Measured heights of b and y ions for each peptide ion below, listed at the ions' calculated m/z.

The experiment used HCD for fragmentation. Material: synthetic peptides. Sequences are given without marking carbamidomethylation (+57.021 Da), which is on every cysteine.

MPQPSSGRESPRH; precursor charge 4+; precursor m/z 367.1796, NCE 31
156.0768, 35% = y1
205.1190, 1% = y3^2+
229.1005, 2% = b2
309.1581, 4% = y8^3+
338.1688, 2% = y9^3+
357.1591, 3% = b3
370.5197, 25% = y10^3+
409.2306, 4% = y3
419.7176, 6% = y7^2+
445.5569, 1% = y12^3+
463.2336, 27% = y8^2+
496.2627, 4% = y4
506.7496, 50% = y9^2+
555.2759, 100% = y10^2+
619.3052, 11% = y11^2+
625.3052, 3% = y5

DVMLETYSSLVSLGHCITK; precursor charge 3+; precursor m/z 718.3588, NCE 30
147.1128, 11% = y1
215.1026, 100% = b2
248.1605, 16% = y2
346.1431, 56% = b3
361.2445, 3% = y3
459.2272, 11% = b4
507.7737, 3% = y9^2+
521.2752, 17% = y4
564.3157, 2% = y10^2+
588.2698, 2% = b5
607.8317, 3% = y11^2+
651.3477, 21% = y12^2+
658.3341, 11% = y5
715.3556, 46% = y6
732.8794, 22% = y13^2+
783.4033, 41% = y14^2+
828.4396, 21% = y7
847.9246, 62% = y15^2+
904.4666, 43% = y16^2+
915.4717, 86% = y8
969.9868, 33% = y17^2+
1014.5401, 48% = y9
1127.6241, 16% = y10
1214.6561, 19% = y11
1301.6882, 25% = y12
1464.7516, 3% = y13

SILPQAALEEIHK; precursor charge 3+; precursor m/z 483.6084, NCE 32
147.1128, 8% = y1
201.1234, 68% = b2
284.1717, 26% = y2
314.2074, 6% = b3
384.7162, 2% = y6^2+
397.2558, 9% = y3
411.2602, 2% = b4
420.2347, 2% = y7^2+
455.7533, 2% = y8^2+
519.7825, 5% = y9^2+
526.2984, 11% = y4
539.3188, 2% = b5
568.3090, 100% = y10^2+
624.8510, 20% = y11^2+
655.3409, 19% = y5
768.4250, 19% = y6
839.4622, 24% = y7
910.4993, 50% = y8
1038.5579, 12% = y9
1135.6106, 2% = y10

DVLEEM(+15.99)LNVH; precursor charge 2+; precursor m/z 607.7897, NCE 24
156.0768, 12% = y1
215.1026, 57% = b2
255.1452, 5% = y2
328.1867, 25% = b3
369.1881, 14% = y3
379.6787, 4% = y6^2+
444.2000, 6% = y7^2+
457.2293, 10% = b4
482.2722, 12% = y4
500.7420, 100% = y8^2+
550.2762, 3% = y9^2+
586.2719, 4% = b5
629.3076, 16% = y5
733.3073, 3% = b6
758.3502, 49% = y6
846.3914, 3% = b7
887.3928, 60% = y7
1000.4768, 40% = y8
1059.5027, 1% = b9

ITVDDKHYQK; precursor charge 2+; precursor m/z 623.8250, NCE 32
147.1128, 29% = y1
215.1390, 55% = b2
275.1714, 17% = y2
409.7114, 14% = y6^2+
429.2344, 5% = b4
438.2347, 24% = y3
467.2249, 17% = y7^2+
516.7591, 52% = y8^2+
544.2613, 9% = b5
550.7722, 6% = b9^2+
567.2829, 100% = y9^2+
575.2936, 36% = y4
703.3886, 26% = y5
809.4152, 5% = b7
818.4155, 23% = y6
933.4424, 71% = y7
972.4785, 13% = b8
1032.5109, 67% = y8
1100.5371, 7% = b9
1133.5586, 30% = y9

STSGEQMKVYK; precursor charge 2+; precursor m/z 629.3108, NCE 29
147.1128, 36% = y1
189.0870, 33% = b2
310.1761, 38% = y2
409.2445, 15% = y3
491.7549, 18% = y8^2+
535.2710, 100% = y9^2+
537.3395, 9% = y4
585.7948, 35% = y10^2+
668.3800, 22% = y5
796.4386, 26% = y6
925.4811, 15% = y7
948.4455, 38% = b9
982.5026, 46% = y8
1069.5347, 82% = y9
1111.5088, 20% = b10

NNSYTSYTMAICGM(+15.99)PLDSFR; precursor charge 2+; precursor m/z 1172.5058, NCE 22
409.2194, 8% = y3
524.2463, 8% = y4
734.3832, 50% = y6
938.4400, 25% = y8
1098.4707, 100% = y9
1133.4568, 17% = b10
1211.5547, 42% = y10
1246.5409, 33% = b11
1282.5918, 42% = y11
1413.6323, 17% = y12
1514.6801, 33% = y13
1610.6284, 17% = b14

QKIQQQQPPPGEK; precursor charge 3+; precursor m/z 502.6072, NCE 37
147.1128, 5% = y1
264.1448, 3% = y5^2+
276.1554, 3% = y2
312.6712, 11% = y6^2+
313.6847, 4% = b5^2+
333.1768, 6% = y3
370.2449, 7% = b3
377.7140, 1% = b6^2+
430.2296, 42% = y4
498.3035, 7% = b4
527.2824, 85% = y5
624.3351, 100% = y6
625.3304, 32% = y11^2+
626.3621, 11% = b5
754.4206, 4% = b6

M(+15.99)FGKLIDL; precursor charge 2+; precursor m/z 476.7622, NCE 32
132.1019, 83% = y1
247.1288, 100% = y2
295.1111, 25% = b2
352.1326, 11% = b3
360.2129, 3% = y3
411.2149, 5% = b7^2+
473.2970, 3% = y4
480.2275, 17% = b4
593.3116, 38% = b5
601.3920, 4% = y5
658.4134, 42% = y6
706.3956, 18% = b6
805.4818, 13% = y7
821.4226, 23% = b7